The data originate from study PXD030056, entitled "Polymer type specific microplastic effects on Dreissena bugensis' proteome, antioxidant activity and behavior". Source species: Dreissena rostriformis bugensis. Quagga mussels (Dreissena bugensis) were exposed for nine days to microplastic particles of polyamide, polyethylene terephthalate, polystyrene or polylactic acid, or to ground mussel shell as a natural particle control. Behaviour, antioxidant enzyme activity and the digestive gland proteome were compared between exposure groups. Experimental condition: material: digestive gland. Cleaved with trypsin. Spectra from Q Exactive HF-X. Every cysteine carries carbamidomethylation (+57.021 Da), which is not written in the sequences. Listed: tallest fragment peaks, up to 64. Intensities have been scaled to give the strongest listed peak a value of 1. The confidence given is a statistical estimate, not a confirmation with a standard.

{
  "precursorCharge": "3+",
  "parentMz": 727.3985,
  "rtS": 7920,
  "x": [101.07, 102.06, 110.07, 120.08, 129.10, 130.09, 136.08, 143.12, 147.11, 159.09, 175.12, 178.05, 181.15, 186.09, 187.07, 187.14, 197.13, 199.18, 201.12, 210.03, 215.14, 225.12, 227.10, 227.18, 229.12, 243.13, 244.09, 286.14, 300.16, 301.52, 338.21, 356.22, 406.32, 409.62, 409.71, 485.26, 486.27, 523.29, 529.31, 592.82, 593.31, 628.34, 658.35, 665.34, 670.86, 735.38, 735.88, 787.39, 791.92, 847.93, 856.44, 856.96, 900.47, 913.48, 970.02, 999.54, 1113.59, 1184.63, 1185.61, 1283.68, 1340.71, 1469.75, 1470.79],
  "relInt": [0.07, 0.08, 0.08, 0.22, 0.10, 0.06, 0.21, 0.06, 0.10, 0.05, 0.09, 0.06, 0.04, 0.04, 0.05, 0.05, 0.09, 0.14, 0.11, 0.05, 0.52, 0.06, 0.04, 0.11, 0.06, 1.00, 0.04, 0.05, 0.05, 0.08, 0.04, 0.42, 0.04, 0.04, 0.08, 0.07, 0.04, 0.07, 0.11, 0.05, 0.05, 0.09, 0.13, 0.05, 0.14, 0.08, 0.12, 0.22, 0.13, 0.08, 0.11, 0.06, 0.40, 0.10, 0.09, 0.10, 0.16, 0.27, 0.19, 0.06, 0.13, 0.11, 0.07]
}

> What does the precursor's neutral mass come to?
Neutral mass = 3 × (m/z − 1.00728) = 2179.174 Da.

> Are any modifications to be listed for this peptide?
No, there is none to report.

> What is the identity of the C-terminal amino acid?
K, lysine.

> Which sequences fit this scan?
IELLEIEGVANVIEERPEK
Match confidence: very high
Alternative assignments: none in contention

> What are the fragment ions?
102.06: immonium E, 129.10: y1-H2O+, 130.09: y1-NH3+, 147.11: y1+, 186.09: int(AN), 187.07: int(EG), 199.18: int(LL-CO), 215.14: a2+, 225.12: b2-H2O+, 227.10: int(PE), 227.18: int(LL), 243.13: b2+, 300.16: int(IEG), 338.21: b3-H2O+, 356.22: b3+, 485.26: int(ELLE), 529.31: y4+, 592.82: y10++, 658.35: y5+, 670.86: y12++, 735.38: y13++, 735.88: y13++ 13C, 787.39: y6+, 791.92: y14++, 847.93: y15-NH3++, 856.44: y15++, 900.47: y7+, 999.54: y8+, 1113.59: y9+, 1184.63: y10+, 1283.68: y11+, 1340.71: y12+, 1469.75: y13+